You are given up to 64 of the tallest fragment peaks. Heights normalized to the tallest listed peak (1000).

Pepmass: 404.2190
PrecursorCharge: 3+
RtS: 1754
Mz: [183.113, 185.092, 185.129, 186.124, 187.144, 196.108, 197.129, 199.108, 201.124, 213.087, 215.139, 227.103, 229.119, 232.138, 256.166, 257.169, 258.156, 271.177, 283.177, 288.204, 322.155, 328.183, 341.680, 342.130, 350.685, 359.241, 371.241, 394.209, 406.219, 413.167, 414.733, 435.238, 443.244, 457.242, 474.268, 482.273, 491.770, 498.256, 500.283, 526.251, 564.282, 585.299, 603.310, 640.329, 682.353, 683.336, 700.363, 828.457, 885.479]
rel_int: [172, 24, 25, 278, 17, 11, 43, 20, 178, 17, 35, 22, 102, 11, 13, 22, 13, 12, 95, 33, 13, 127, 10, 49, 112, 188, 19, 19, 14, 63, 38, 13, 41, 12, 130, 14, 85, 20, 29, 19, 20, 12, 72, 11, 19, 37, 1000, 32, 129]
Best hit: LDPGKPEDAIR
Confidence in the match: 99%
PTMs: none
Molecular formula: C52H87N15O18
Theoretical neutral mass: 1209.6354 Da
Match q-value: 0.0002
Protein: 4-hydroxy-3-methylbut-2-en-1-yl diphosphate synthase (flavodoxin) (ispG, Q8KG23)
Position in protein: 437-447
Annotated peaks: 700.363 [y(6)], 186.124 [internal GK], 359.241 [y(3)], 201.124 [a(2)], 474.268 [y(4)], 885.479 [y(8)], 328.183 [y(9)^3], 350.685 [y(6)^2], 229.119 [b(2)], 283.177 [internal PGK], 491.770 [y(9)^2], 603.310 [y(5)], 413.167 [internal PEDA], 342.130 [internal PED], 443.244 [y(8)^2], 414.733 [y(7)^2], 683.336 [y(6)-NH3], 288.204 [y(2)], 828.457 [y(7)], 185.129 [internal AI], 185.092 [internal DP-CO], 227.103 [internal PE], 199.108 [internal PE-CO], 526.251 [internal PEDAI], 682.353 [y(6)-H2O], 213.087 [internal DP], 406.219 [y(7)-NH3^2], 457.242 [y(4)-NH3], 271.177 [y(2)-NH3], 585.299 [y(5)-H2O], 341.680 [y(6)-H2O^2]

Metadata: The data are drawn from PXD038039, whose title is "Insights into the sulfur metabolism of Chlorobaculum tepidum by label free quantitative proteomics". The sample analysed here came from Chlorobaculum tepidum TLS. Sample details: material: extracellular sulfur globules; time: 40 hours post incubation. Enzyme used for proteolysis: trypsin. Spectra were acquired by HCD fragmentation.